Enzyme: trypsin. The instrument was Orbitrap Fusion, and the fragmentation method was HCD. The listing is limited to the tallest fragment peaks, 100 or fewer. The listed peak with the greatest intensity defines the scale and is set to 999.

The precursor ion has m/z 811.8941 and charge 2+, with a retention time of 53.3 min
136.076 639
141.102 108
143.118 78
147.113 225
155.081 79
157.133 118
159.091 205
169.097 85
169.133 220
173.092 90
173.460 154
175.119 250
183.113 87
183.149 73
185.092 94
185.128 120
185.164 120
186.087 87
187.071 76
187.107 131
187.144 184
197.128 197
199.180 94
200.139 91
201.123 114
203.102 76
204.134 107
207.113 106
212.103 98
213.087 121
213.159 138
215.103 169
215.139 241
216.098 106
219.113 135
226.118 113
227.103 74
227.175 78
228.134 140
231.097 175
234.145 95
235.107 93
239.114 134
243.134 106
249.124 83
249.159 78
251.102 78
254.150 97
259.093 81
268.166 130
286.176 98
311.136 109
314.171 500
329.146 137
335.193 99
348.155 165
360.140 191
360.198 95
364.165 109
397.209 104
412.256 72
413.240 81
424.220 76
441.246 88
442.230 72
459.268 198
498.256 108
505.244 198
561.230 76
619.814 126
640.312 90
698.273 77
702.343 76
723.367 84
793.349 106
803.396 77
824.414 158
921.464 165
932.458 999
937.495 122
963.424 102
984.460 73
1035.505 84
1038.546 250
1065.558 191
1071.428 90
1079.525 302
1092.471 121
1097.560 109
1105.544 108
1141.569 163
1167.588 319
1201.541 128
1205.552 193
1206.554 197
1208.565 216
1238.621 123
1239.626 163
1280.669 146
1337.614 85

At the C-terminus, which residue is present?
Arginine [R].

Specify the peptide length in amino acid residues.
Residue count: 14.

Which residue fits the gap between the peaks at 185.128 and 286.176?
Gap: 101.048 | Match: threonine (T) | Residue mass: 101.048

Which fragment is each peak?
157.133 is a_2; 175.119 is y_1; 185.128 is b_2; 268.166 is b_3-18; 286.176 is b_3; 360.198 is y_3; 397.209 is b_4-18; 459.268 is y_4; 932.458 is y_8; 1079.525 is y_9; 1208.565 is y_10; 1337.614 is y_11

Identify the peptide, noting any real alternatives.
LATEEFPNFDVGQR (99%)

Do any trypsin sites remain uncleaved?
There are none.

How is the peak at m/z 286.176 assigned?
You are looking at b_3 at m/z 286.176, which corresponds to the first 3 residues (LAT), charge 1+.

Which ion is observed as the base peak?
The identity of the m/z 932.458 peak is y_8: the last 8 residues (PNFDVGQR), charge 1+.

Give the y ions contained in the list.
y1, y3, y4, y8, y9, y10 and y11.